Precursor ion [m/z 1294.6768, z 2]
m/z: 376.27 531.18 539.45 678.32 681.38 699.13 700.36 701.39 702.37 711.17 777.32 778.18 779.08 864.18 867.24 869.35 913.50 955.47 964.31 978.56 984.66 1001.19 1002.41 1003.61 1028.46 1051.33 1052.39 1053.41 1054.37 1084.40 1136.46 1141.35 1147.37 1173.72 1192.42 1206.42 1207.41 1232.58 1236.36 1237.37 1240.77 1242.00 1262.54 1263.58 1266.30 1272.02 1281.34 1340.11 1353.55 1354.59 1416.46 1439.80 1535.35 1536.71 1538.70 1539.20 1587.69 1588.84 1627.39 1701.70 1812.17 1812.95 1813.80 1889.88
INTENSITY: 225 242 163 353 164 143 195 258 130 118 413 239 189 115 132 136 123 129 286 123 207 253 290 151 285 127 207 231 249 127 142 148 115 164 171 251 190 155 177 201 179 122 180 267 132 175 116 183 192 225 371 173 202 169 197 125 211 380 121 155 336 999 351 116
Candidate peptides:
1) (tmt)-TAEFVPYVVFIEAPDYETLR (highly likely)
Modifications: a TMT 6/10/11-plex tag on the N-terminus; Molecular formula: C120[13C]4H183N24[15N]O35; Error: -0.9 ppm; Intensity explained: 22%; Cleavages seen: 8 of 19; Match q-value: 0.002; Species: Mus musculus; Neutral mass: 2587.339 Da; Order not fixed by the main ion series: T1-E3, P6-V8, I11-E12, A13-D15, Y16-R20
Peak annotations: 531.18 (b3), 678.32 (b4), 681.38 (y5), 777.32 (b5), 778.18 (b5 13C), 964.31 (y8), 1136.46 (b8), 1206.42 (y10), 1207.41 (y10 13C), 1353.55 (y11), 1812.17 (y15), 1889.88 (b15-H2O)

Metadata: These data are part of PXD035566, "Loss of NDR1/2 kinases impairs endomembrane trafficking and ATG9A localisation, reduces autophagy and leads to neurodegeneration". Species: Mus musculus. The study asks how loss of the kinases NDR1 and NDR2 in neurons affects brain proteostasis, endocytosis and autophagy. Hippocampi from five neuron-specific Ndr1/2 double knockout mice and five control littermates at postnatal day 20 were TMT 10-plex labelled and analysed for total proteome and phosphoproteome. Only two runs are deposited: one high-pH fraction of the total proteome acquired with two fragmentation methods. Experimental condition: strain: C57BL/6J background; material: hippocampus; time: postnatal day 20; extract: total proteome (phospho-enrichment flow-through), high-pH reversed-phase fraction; tmt mix: 5 control and 5 Ndr1/2 double knockout hippocampi; fraction: high-pH fraction 4. The enzyme used for digestion was trypsin. Note that the data were acquired on Orbitrap Eclipse with CID fragmentation. Expect fragment mass errors of up to 0.5 m/z.